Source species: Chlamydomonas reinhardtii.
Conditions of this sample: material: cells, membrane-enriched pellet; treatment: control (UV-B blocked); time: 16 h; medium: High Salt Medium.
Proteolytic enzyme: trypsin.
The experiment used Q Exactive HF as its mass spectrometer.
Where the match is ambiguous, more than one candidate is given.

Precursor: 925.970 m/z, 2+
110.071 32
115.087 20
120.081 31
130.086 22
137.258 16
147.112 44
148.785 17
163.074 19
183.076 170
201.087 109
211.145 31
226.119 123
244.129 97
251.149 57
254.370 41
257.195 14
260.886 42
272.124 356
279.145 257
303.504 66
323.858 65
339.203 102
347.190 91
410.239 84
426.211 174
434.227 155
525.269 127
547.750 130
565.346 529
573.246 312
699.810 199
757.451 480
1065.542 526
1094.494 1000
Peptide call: [Formyl]-IHFM[Oxidation]LSSYAPIISAEK, 0.40
Identified fragments: 110.071 = imm H | 120.081 = imm F | 130.086 = y1-NH3 | 147.112 = y1 | 183.076 = int AE-H2O | 201.087 = int AE | 211.145 = int PI | 251.149 = a2 | 279.145 = b2 | 347.190 = y3 | 426.211 = b3 | 434.227 = y4 | 547.750 = b9++ | 573.246 = b4 | 1094.494 = b9